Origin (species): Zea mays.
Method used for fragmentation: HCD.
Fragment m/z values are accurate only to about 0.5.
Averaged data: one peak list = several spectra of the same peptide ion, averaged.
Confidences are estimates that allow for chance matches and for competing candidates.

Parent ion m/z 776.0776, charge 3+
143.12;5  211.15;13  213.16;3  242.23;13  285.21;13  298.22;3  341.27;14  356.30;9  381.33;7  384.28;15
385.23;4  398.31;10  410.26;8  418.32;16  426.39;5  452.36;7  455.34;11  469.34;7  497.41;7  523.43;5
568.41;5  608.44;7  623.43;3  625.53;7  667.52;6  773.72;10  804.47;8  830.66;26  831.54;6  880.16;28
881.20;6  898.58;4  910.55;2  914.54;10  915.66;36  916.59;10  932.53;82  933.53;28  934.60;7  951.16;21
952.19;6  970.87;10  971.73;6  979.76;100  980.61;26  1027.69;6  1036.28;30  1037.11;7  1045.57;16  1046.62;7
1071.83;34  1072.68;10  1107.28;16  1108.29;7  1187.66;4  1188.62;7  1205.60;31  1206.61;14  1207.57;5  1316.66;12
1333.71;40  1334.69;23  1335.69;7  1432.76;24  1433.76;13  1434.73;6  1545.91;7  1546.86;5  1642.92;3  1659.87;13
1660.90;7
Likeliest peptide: IAALGAAVNLVQC[+57.0215]LPTNSDRDK (99%)
Share of listed intensity explained: 73%
Cleavages seen: 15 of 21
Order taken from the database: P15-D19, R20-K22
Interpreted peaks: 341.27 (a4) | 398.31 (a5) | 418.32 (y3) | 426.39 (b5) | 469.34 (a6) | 497.41 (b6) | 523.43 (y9²⁺) | 568.41 (b7) | 667.52 (b8) | 773.72 (y13²⁺) | 830.66 (y14²⁺) | 880.16 (y15²⁺) | 914.54 (y8-H2O) | 915.66 (y16²⁺) | 932.53 (y8) | 933.53 (y8 isotope) | 951.16 (y17²⁺) | 979.76 (y18²⁺) | 1036.28 (y19²⁺) | 1045.57 (y9) | 1046.62 (y9 isotope) | 1071.83 (y20²⁺) | 1107.28 (y21²⁺) | 1187.66 (y10-H2O) | 1188.62 (y10-NH3) | 1205.60 (y10) | 1206.61 (y10 isotope) | 1316.66 (y11-NH3) | 1333.71 (y11) | 1334.69 (y11 isotope) | 1432.76 (y12) | 1433.76 (y12 isotope) | 1545.91 (y13) | 1546.86 (y13 isotope) | 1642.92 (y14-NH3) | 1659.87 (y14) | 1660.90 (y14 isotope)